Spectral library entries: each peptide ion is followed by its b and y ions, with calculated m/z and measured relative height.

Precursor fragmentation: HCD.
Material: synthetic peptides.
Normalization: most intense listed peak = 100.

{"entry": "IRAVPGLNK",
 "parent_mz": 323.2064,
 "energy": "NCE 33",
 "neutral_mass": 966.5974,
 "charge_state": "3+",
 "mz": [147.11, 261.16, 264.66, 270.19, 341.23, 374.24, 431.26, 440.30, 528.31, 594.37],
 "intensity": [41, 73, 32, 96, 100, 15, 68, 75, 34, 5],
 "ann": ["y1", "y2", "y5 2+", "b2", "b3", "y3", "y4", "b4", "y5", "b6"]}

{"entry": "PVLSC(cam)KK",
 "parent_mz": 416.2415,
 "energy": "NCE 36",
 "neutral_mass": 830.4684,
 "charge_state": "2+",
 "mz": [147.11, 197.13, 275.21, 435.24, 522.27, 635.35, 734.42],
 "intensity": [100, 55, 30, 25, 35, 66, 35],
 "ann": ["y1", "b2", "y2", "y3", "y4", "y5", "y6"]}

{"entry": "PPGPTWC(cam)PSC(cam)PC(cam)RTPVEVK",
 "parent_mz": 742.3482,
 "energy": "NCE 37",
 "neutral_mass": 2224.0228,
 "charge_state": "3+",
 "mz": [147.11, 195.11, 246.18, 252.13, 571.34, 636.31, 715.35, 777.33, 795.37, 796.34, 827.85, 925.91, 990.43, 1085.58, 1245.61, 1429.69],
 "intensity": [100, 10, 61, 19, 11, 10, 15, 12, 11, 33, 12, 19, 37, 26, 10, 26],
 "ann": ["y1", "b2", "y2", "b3", "y5", "b6", "y12 2+", "b13 2+", "y13 2+", "b7", "b14 2+", "b16 2+", "b17 2+", "y9", "y10", "y12"]}

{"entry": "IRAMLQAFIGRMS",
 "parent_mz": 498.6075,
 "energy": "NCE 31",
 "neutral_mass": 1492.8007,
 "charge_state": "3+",
 "mz": [106.05, 282.15, 357.21, 450.21, 472.27, 563.30, 585.35, 710.37, 713.41, 781.40, 784.45, 931.52],
 "intensity": [30, 7, 13, 100, 35, 100, 45, 71, 50, 50, 66, 18],
 "ann": ["y1", "y5 2+", "b6 2+", "y4", "b4", "y5", "b5", "y6", "b6", "y7", "b7", "b8"]}

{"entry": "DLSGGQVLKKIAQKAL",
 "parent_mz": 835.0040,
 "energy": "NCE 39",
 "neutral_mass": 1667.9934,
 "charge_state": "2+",
 "mz": [132.10, 229.12, 316.15, 331.23, 373.17, 430.19, 459.29, 530.33, 558.25, 643.41, 657.32, 770.40, 771.51, 899.60, 1012.69, 1026.59, 1139.68],
 "intensity": [14, 100, 30, 59, 11, 23, 5, 10, 33, 7, 27, 8, 12, 8, 8, 10, 6],
 "ann": ["y1", "b2", "b3", "y3", "b4", "b5", "y4", "y5", "b6", "y6", "b7", "b8", "y7", "y8", "y9", "b10", "b11"]}

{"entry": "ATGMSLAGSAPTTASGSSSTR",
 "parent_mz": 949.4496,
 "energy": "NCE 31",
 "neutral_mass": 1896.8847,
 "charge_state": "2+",
 "mz": [173.09, 175.12, 230.11, 276.17, 361.15, 363.20, 448.19, 450.23, 526.25, 537.26, 561.27, 561.77, 594.28, 632.31, 669.32, 681.32, 689.33, 725.86, 752.35, 769.38, 776.36, 847.40, 853.40, 954.45, 1051.50, 1122.54, 1209.57, 1266.59, 1337.63, 1450.71, 1537.75],
 "intensity": [1, 2, 3, 1, 3, 2, 3, 3, 3, 2, 6, 1, 6, 5, 2, 11, 2, 1, 7, 1, 5, 3, 5, 3, 100, 26, 17, 62, 37, 7, 6],
 "ann": ["b2", "y1", "b3", "y2", "b4", "y3", "b5", "y4", "y11 2+", "y5", "b6", "y12 2+", "y6", "b7", "y15 2+", "y7", "b8", "y16 2+", "y8", "y17 2+", "b9", "b10", "y9", "y10", "y11", "y12", "y13", "y14", "y15", "y16", "y17"]}

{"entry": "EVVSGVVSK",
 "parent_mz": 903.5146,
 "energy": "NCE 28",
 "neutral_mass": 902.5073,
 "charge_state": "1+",
 "mz": [234.14, 333.21, 472.24, 489.30, 571.31, 576.34, 670.38, 675.40],
 "intensity": [23, 63, 65, 33, 100, 67, 33, 40],
 "ann": ["y2", "y3", "b5", "y5", "b6", "y6", "b7", "y7"]}

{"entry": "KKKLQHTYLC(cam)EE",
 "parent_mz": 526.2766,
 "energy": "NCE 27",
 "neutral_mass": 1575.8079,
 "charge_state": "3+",
 "mz": [129.10, 148.06, 257.20, 277.10, 432.77, 437.13, 514.31, 570.85, 650.86, 715.38],
 "intensity": [22, 89, 3, 13, 3, 9, 15, 73, 100, 97],
 "ann": ["b2 2+", "y1", "b2", "y2", "b7 2+", "y3", "b8 2+", "b9 2+", "b10 2+", "b11 2+"]}

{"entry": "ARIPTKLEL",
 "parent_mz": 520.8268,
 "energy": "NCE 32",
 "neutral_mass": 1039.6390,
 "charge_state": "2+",
 "mz": [132.10, 228.15, 261.14, 334.22, 341.23, 350.72, 374.23, 390.76, 438.28, 455.28, 502.32, 539.33, 603.37, 667.42, 700.42, 780.51, 813.51, 909.55],
 "intensity": [14, 14, 12, 6, 21, 1, 6, 50, 2, 69, 4, 50, 1, 100, 7, 48, 3, 6],
 "ann": ["y1", "b2", "y2", "b6 2+", "b3", "y6 2+", "y3", "b7 2+", "b4", "b8 2+", "y4", "b5", "y5", "b6", "y6", "b7", "y7", "b8"]}

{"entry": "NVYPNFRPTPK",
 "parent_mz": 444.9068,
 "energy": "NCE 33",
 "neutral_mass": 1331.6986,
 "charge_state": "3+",
 "mz": [147.11, 214.12, 221.64, 244.17, 345.21, 373.22, 377.18, 430.24, 442.27, 478.77, 560.30, 598.37, 745.44, 859.48, 956.53],
 "intensity": [15, 9, 1, 62, 9, 2, 1, 8, 3, 100, 18, 3, 8, 19, 11],
 "ann": ["y1", "b2", "y4 2+", "y2", "y3", "y6 2+", "b3", "y7 2+", "y4", "y8 2+", "y9 2+", "y5", "y6", "y7", "y8"]}

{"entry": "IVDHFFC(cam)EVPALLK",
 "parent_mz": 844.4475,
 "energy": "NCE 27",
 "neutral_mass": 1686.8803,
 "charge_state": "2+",
 "mz": [147.11, 213.16, 260.20, 328.19, 373.28, 444.32, 465.25, 524.73, 541.37, 574.27, 612.31, 622.79, 640.44, 658.31, 680.86, 714.85, 738.37, 759.38, 787.91, 919.41, 929.51, 1048.46, 1076.58, 1147.52, 1223.65, 1315.61, 1360.71, 1428.70, 1475.74, 1541.78],
 "intensity": [28, 4, 33, 3, 15, 5, 36, 4, 87, 18, 43, 11, 14, 18, 57, 3, 65, 16, 19, 4, 31, 30, 62, 100, 56, 27, 4, 27, 9, 15],
 "ann": ["y1", "b2", "y2", "b3", "y3", "y4", "b4", "b8 2+", "y5", "b9 2+", "b5", "b10 2+", "y6", "b11 2+", "y11 2+", "b12 2+", "y12 2+", "b6", "y13 2+", "b7", "y8", "b8", "y9", "b9", "y10", "b11", "y11", "b12", "y12", "b13"]}

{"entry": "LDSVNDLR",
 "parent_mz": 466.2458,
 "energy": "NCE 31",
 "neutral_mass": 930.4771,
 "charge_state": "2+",
 "mz": [175.12, 229.12, 288.20, 316.15, 403.23, 517.27, 616.34, 703.37, 818.40],
 "intensity": [22, 41, 60, 11, 8, 56, 19, 100, 71],
 "ann": ["y1", "b2", "y2", "b3", "y3", "y4", "y5", "y6", "y7"]}